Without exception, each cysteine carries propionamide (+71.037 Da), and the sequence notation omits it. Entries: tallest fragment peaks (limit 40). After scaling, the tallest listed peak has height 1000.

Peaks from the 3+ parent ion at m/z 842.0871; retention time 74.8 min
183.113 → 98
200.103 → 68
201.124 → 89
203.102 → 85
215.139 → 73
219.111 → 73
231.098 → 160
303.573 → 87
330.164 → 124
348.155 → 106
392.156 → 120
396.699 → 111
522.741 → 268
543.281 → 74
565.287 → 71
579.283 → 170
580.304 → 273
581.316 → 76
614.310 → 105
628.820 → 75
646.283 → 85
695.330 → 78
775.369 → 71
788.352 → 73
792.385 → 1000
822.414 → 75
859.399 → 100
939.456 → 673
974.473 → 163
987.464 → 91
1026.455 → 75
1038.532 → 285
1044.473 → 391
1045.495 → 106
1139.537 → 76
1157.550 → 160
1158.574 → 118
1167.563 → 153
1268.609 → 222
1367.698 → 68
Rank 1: LTAQEACAQGLVTEVFPDGTFQK
Match probability: 0.99
Chemical formula: C111H174N28O37S; Monoisotopic mass: 2523.2315 Da; Precursor mass error: +3.1 ppm; Backbone bonds with an ion: 15 of 22; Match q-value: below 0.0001; Organism: Bos taurus; Precursor neutral mass: 2523.239 Da
Annotation: 183.113 is int. VT-18 | 200.103 is int. AQ | 201.124 is int. VT | 203.102 is int. TE-28 | 215.139 is b2 | 231.098 is int. TE | 330.164 is int. VTE | 396.699 is y7^2 | 543.281 is b5 | 580.304 is y5 | 614.310 is b6 | 646.283 is int. PDGTFQ | 695.330 is y6 | 775.369 is y7-17 | 788.352 is b7 | 792.385 is y7 | 859.399 is b8 | 939.456 is y8 | 987.464 is b9 | 1026.455 is b10-18 | 1038.532 is y9 | 1044.473 is b10 | 1139.537 is b11-18 | 1157.550 is b11 | 1167.563 is y10 | 1268.609 is y11 | 1367.698 is y12

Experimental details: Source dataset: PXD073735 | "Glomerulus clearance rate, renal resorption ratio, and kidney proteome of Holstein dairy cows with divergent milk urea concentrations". Sample source (organism): Bos taurus. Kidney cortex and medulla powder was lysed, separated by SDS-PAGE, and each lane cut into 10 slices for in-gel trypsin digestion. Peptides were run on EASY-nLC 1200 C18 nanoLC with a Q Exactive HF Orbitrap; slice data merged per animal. Experimental condition: strain: German Holstein; material: kidney cortex and medulla; medium: total mixed ration, 15% crude protein. enzyme=trypsin. Spectra from Q Exactive HF.